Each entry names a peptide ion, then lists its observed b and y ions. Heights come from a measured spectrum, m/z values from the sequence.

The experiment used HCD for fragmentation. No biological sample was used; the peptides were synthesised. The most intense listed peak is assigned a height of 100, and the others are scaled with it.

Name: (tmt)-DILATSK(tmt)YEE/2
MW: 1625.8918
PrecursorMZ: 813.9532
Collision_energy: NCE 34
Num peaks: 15
345.197 100 b1
458.281 40 b2
571.365 27 b3
594.374 11 b7++
642.402 17 b4
675.905 6 b8++
740.427 12 b9++
743.450 7 b5
797.424 5 y4
830.482 3 b6
884.456 7 y5
985.504 8 y6
1056.541 10 y7
1169.625 7 y8
1282.709 4 y9

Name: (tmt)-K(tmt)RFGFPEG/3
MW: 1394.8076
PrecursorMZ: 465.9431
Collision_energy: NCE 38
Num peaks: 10
205.082 6 y2
294.218 3 b1++
302.135 54 y3
372.268 8 b2++
445.802 5 b3++
449.203 3 y4
474.313 46 b4++
547.847 100 b5++
596.374 5 b6++
660.895 6 b7++

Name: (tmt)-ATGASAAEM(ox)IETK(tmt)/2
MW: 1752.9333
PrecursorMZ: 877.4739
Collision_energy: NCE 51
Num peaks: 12
301.207 100 b1
376.276 70 y1
402.255 54 b2
459.276 81 b3
477.323 36 y2
530.314 82 b4
606.366 12 y3
617.346 96 b5
688.383 68 b6
719.450 5 y4
759.420 43 b7
888.462 22 b8

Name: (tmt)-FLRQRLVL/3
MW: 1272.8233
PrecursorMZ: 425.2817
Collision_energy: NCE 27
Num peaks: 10
132.102 100 y1
231.170 24 y2
323.716 72 b3++
377.239 31 b1
392.761 10 y6++
449.303 10 y7++
465.795 17 b5++
490.323 17 b2
522.337 7 b6++
628.414 41 y5

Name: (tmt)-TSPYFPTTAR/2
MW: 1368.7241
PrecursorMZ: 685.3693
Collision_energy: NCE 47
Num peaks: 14
175.119 99 y1
246.156 18 y2
331.218 64 b1
347.204 11 y3
418.250 100 b2
448.251 4 y4
515.303 6 b3
545.304 33 y5
678.366 78 b4
692.373 12 y6
825.434 21 b5
855.436 6 y7
952.489 13 y8
1039.521 7 y9

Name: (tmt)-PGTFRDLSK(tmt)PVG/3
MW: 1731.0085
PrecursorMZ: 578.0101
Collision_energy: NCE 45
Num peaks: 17
175.108 20 y2
272.160 100 y3
384.244 39 b2
394.734 16 b5++
452.248 50 b6++
485.292 99 b3
508.790 7 b7++
552.306 10 b8++
629.418 27 y4
632.361 32 b4
703.404 7 y11++
716.450 25 y5
788.462 47 b5
829.534 14 y6
903.489 11 b6
944.561 13 y7
1103.605 28 b8

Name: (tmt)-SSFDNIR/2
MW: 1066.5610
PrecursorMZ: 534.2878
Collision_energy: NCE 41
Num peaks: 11
175.119 95 y1
288.203 9 y2
317.202 14 b1
402.246 70 y3
404.234 27 b2
517.273 6 y4
551.303 21 b3
664.341 7 y5
666.330 100 b4
751.373 12 y6
780.373 62 b5

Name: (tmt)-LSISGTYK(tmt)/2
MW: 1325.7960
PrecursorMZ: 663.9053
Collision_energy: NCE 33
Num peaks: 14
343.254 96 b1
376.276 51 y1
430.286 71 b2
539.339 29 y2
543.370 48 b3
630.402 37 b4
640.387 16 y3
687.424 15 b5
697.408 47 y4
784.440 100 y5
788.472 14 b6
897.524 30 y6
951.535 14 b7
984.556 78 y7